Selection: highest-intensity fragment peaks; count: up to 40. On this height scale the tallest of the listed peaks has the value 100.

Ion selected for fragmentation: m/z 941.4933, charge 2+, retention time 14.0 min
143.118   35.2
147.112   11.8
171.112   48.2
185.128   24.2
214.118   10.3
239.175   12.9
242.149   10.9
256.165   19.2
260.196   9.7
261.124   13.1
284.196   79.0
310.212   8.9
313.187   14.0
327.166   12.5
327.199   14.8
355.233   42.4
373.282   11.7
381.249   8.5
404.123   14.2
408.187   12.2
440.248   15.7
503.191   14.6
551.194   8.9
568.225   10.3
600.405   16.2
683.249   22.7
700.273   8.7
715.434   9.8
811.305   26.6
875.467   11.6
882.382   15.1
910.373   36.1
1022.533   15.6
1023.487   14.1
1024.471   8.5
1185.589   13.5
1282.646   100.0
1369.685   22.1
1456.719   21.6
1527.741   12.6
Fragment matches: y1 at 147.112 | y2 at 260.196 | y3 at 373.282 | y5 at 600.405 | y6 at 715.434 | y7 at 875.467 | y8 at 1022.533 | y9 at 1185.589 | y10 at 1282.646 | y11 at 1369.685 | y12 at 1456.719 | y13 at 1527.741 | b2 at 171.112 | b3 at 284.196 | b4 at 355.233 | a2 at 143.118 | int. LA at 185.128 | int. LAA at 256.165 | int. PY at 261.124 | int. C[+57.0215]DQ at 404.123 | int. C[+57.0215]DQV at 503.191 | int. FC[+57.0215]DQ at 551.194 | int. PYFC[+57.0215] at 568.225 | int. PYFC[+57.0215]D at 683.249 | int. PYFC[+57.0215]DQ at 811.305
First choice: AVLAASSPYFC[+57.0215]DQVLLK
Match probability: 0.99
PTMs: carbamidomethylation on C11
Chemical formula: C86H136N20O25S
Precursor error: +0.8 ppm
Explained intensity: 75%
Neutral mass: 1880.972 Da
Residues whose order the peaks leave open: A1-V2, Q13-V14

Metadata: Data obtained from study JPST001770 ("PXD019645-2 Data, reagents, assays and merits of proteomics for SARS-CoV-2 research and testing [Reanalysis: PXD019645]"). The study provides deep-scale proteomes of cell lines used in SARS-CoV-2 research (Calu-3, Caco-2, ACE2-transfected A549 and Vero E6) and follows proteome changes in Vero E6 cells on viral infection. It also builds spectral libraries for DIA and PRM assays of SARS-CoV-2 proteins. Enzyme used for proteolysis: trypsin. Spectra were acquired on Orbitrap Fusion Lumos.